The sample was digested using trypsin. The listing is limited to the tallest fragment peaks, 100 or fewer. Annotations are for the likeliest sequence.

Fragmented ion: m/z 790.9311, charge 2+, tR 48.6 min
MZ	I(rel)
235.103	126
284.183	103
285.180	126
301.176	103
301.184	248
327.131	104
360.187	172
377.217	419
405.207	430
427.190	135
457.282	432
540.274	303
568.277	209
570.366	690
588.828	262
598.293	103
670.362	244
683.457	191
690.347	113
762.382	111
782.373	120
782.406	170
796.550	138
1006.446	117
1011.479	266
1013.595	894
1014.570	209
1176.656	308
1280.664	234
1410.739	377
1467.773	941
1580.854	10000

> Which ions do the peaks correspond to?
301.184,y3
457.282,y4
570.366,y5
683.457,y6
796.550,y7
1013.595,y9
1176.656,y10
588.828,y10++
670.362,y11++
1410.739,y12
1467.773,y13
405.207,b4
568.277,b5
1011.479,b9
1280.664,b11
377.217,a4
540.274,a5
782.406,prec-NH3++
1580.854,prec

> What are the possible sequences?
IGAYYGC[Carbamidomethyl]LLLRPGK (confidence 0.99)

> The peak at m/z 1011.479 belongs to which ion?
The signal at m/z 1011.479 is annotated b9: the first 9 residues (IGAYYGCLL), charge 1+.

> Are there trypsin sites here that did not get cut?
There are none.